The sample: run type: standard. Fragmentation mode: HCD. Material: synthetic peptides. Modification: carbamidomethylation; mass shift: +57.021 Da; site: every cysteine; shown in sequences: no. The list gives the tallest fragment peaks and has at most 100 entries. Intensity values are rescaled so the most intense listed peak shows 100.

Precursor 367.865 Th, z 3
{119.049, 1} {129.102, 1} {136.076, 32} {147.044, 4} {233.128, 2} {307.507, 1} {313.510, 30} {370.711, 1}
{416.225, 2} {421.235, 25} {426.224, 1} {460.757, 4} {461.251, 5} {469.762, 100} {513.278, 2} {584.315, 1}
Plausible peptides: {"YPTRAPSGPR": "99%"}
Mods: none; Chemical formula: C48H76N16O14; Bonds covered: 6 of 9; Precursor neutral mass: 1100.573 Da; Residues the ladder does not order: S7-R10
Peak labels: immonium Y = 136.076 | a2 = 233.128 | y9+++ = 313.510 | y7++ = 370.711 | y4 = 416.225 | y8++ = 421.235 | y9-H2O++ = 460.757 | y9-NH3++ = 461.251 | y9++ = 469.762 | y5 = 513.278 | y6 = 584.315